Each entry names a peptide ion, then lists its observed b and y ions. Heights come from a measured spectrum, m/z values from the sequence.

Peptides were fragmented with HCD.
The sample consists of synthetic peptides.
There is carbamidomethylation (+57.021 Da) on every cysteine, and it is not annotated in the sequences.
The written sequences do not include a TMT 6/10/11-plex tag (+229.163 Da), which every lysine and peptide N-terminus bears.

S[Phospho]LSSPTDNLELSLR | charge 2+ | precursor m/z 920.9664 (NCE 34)
175.119 | 679 (y1); 288.203 | 150 (y2)
375.235 | 190 (y3); 397.169 | 430 (b1)
488.319 | 480 (y4); 510.253 | 40 (b2)
597.285 | 30 (b3); 617.362 | 90 (y5)
684.317 | 50 (b4); 730.446 | 90 (y6)
844.489 | 999 (y7); 959.516 | 110 (y8)
997.444 | 110 (b7); 1060.563 | 50 (y9)
1111.487 | 50 (b8); 1157.616 | 549 (y10)
1244.648 | 300 (y11); 1331.680 | 320 (y12)
1353.614 | 40 (b10); 1444.764 | 250 (y13)

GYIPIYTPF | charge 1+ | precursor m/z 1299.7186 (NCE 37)
263.139 | 100 (y2); 287.192 | 240 (b1)
364.187 | 20 (y3); 450.255 | 999 (b2)
563.339 | 769 (b3); 660.392 | 100 (b4)
773.476 | 180 (b5); 936.539 | 70 (b6)
1037.587 | 20 (b7)

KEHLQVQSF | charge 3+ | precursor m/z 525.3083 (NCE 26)
166.086 | 200 (y1); 253.118 | 300 (y2)
381.177 | 40 (y3); 427.268 | 90 (b3++)
483.810 | 200 (b4++); 547.840 | 769 (b5++)
597.374 | 849 (b6++); 661.403 | 999 (b7++)
704.919 | 200 (b8++)

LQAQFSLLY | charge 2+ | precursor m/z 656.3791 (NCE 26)
182.081 | 80 (y1); 295.165 | 250 (y2)
471.313 | 40 (b2); 542.350 | 50 (b3)
670.409 | 350 (b4); 817.477 | 120 (b5)
904.509 | 500 (b6); 1017.593 | 999 (b7)
1130.677 | 90 (b8)

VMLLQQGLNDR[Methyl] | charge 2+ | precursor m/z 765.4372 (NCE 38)
189.135 | 999 (y1); 304.162 | 70 (y2)
329.239 | 759 (b1); 418.204 | 50 (y3)
460.279 | 639 (b2); 531.289 | 30 (y4)
573.363 | 569 (b3); 588.310 | 130 (y5)
686.447 | 360 (b4); 716.369 | 80 (y6)
814.506 | 200 (b5); 844.427 | 130 (y7)
942.564 | 70 (b6); 957.511 | 160 (y8)
999.586 | 90 (b7); 1070.595 | 110 (y9)
1112.670 | 30 (b8); 1201.636 | 220 (y10)
1226.713 | 10 (b9); 1341.740 | 50 (b10)

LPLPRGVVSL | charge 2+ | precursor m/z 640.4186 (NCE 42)
132.102 | 80 (y1); 219.134 | 220 (y2)
318.202 | 20 (y3); 343.254 | 999 (b1)
403.776 | 120 (b5++); 432.287 | 50 (b6++)
440.307 | 80 (b2); 481.821 | 50 (b7++)
531.355 | 50 (b8++); 553.391 | 420 (b3)
574.871 | 40 (b9++); 727.446 | 120 (y7)
840.530 | 20 (y8); 937.583 | 669 (y9)

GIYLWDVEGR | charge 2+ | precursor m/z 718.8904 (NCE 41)
175.119 | 400 (y1); 232.140 | 909 (y2)
287.192 | 480 (b1); 361.183 | 100 (y3)
400.276 | 509 (b2); 460.251 | 999 (y4)
563.339 | 819 (b3); 575.278 | 120 (y5)
676.423 | 649 (b4); 761.358 | 130 (y6)
862.502 | 70 (b5); 874.442 | 110 (y7)
977.529 | 769 (b6); 1037.505 | 200 (y8)
1076.598 | 30 (b7); 1150.589 | 80 (y9)

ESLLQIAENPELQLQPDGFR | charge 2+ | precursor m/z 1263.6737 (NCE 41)
175.119 | 250 (y1); 322.187 | 30 (y2)
359.213 | 340 (b1); 379.209 | 999 (y3)
446.245 | 589 (b2); 494.236 | 40 (y4)
559.329 | 549 (b3); 591.289 | 150 (y5)
672.413 | 400 (b4); 719.347 | 30 (y6)
800.472 | 450 (b5); 832.431 | 30 (y7)
913.556 | 110 (b6); 960.490 | 30 (y8)
984.593 | 90 (b7); 1073.574 | 60 (y9)
1113.635 | 40 (b8); 1227.678 | 30 (b9)
1299.669 | 70 (y11); 1413.712 | 30 (y12)
1542.755 | 10 (y13); 1613.792 | 20 (y14)

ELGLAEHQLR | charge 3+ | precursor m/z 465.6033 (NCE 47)
175.119 | 340 (y1); 277.164 | 70 (y4++)
288.203 | 130 (y2); 359.213 | 679 (b1)
416.262 | 230 (y3); 472.297 | 410 (b2)
529.318 | 999 (b3); 553.320 | 190 (y4)
642.402 | 260 (b4); 682.363 | 70 (y5)
713.440 | 80 (b5); 753.400 | 70 (y6)
842.482 | 20 (b6); 923.506 | 10 (y8)